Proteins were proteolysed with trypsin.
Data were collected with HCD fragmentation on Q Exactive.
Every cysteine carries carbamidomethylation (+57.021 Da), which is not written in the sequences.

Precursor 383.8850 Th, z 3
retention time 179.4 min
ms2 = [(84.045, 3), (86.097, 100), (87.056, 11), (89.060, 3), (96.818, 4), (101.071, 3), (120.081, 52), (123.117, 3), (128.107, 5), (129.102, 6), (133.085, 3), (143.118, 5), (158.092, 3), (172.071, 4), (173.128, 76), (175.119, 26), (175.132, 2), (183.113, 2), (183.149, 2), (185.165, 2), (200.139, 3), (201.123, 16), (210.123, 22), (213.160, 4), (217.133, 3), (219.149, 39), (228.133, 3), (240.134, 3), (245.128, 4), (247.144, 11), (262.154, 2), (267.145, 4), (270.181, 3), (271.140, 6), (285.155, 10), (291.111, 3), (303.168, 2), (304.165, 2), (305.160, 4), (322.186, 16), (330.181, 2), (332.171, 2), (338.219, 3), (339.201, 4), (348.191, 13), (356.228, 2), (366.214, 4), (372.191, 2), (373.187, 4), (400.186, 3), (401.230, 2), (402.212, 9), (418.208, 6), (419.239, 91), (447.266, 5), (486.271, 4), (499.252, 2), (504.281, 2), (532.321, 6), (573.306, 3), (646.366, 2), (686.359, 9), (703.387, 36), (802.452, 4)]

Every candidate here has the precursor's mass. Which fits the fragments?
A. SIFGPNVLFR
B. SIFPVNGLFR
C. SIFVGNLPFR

C, namely SIFVGNLPFR. Count the b and y ions that match: 5 for A, 5 for B and 11 for C.

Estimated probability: 0.99
Interpreted peaks:
ion	m/z
immonium L/I	86.10
immonium N	87.06
immonium F	120.08
y1-NH3	158.09
internal GN	172.07
a2	173.13
y1	175.12
b2-H2O	183.11
internal NL-CO	200.14
b2	201.12
y3++	210.12
internal PF-CO	217.13
internal FV-CO	219.15
internal NL	228.13
internal PF	245.13
internal FV	247.14
internal VGN	271.14
internal GNL	285.16
internal FVG	304.17
y2-NH3	305.16
y2	322.19
b3-H2O	330.18
b3	348.19
y3-H2O	401.23
y3-NH3	402.21
internal FVGN	418.21
y3	419.24
b5-H2O	486.27
b5	504.28
y4	532.32
y5	646.37
y6-NH3	686.36
y6	703.39
y7	802.45